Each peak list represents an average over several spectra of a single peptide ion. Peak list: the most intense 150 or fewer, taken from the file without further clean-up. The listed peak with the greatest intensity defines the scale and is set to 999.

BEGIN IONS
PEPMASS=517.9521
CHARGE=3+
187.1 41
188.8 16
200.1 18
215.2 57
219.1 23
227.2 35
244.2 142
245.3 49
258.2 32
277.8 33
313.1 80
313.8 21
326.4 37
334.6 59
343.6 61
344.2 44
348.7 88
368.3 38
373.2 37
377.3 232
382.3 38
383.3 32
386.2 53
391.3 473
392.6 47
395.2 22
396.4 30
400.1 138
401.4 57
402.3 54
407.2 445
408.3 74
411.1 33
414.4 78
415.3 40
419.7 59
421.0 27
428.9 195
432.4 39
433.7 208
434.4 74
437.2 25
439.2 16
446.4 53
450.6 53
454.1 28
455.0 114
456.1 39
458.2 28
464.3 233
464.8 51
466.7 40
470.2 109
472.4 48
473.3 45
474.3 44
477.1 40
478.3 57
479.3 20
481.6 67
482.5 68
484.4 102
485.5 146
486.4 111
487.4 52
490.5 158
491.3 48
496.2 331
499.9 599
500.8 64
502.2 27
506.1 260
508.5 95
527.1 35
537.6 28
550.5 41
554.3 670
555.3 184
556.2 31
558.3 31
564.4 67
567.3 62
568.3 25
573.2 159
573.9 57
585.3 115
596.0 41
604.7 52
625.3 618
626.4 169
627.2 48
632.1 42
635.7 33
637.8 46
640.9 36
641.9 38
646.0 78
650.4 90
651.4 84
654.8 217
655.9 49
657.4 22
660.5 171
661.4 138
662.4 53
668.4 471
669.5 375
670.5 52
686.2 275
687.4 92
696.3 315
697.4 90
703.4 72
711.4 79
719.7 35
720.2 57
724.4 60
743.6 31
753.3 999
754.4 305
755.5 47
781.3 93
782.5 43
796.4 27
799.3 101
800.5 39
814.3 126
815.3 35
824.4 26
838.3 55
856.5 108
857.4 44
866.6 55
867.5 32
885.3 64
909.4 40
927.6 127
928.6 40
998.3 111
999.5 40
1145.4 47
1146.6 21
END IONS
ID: LTEGIATLGAAFYPK, almost certain
Modified residues: none; Calculated mass: 1550.8344 Da; Explained intensity: 56%; Backbone bonds with an ion: 10 of 14; From protein: Phosphoenolpyruvate synthase (ppsA, P23538); Organism: Escherichia coli; Stretches of unproven order: L1-T2, G4-A6, P14-K15
Peaks accounted for: {"187.1": "a2", "215.2": "b2", "244.2": "y2", "313.1": "y5++", "344.2": "b3", "348.7": "y6++", "377.3": "y7++", "391.3": "b8-H2O++", "400.1": "b8++", "407.2": "y3", "408.3": "y3 isotope", "428.9": "b9++", "433.7": "y8++", "464.3": "b10++", "484.4": "y9++", "496.2": "b5-H2O", "499.9": "b11++", "554.3": "y4", "555.3": "y4 isotope", "573.2": "b12++", "585.3": "b6", "625.3": "y5", "626.4": "y5 isotope", "654.8": "b13++", "660.5": "y13-H2O++", "686.2": "b7", "696.3": "y6", "697.4": "y6 isotope", "753.3": "y7", "754.4": "y7 isotope", "799.3": "b8", "856.5": "b9", "857.4": "b9 isotope", "927.6": "b10", "928.6": "b10 isotope"}

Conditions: In terms of species, the sample is from Escherichia coli. Fragmentation by CID. Fragment masses are of low resolution, good to about 0.5 m/z.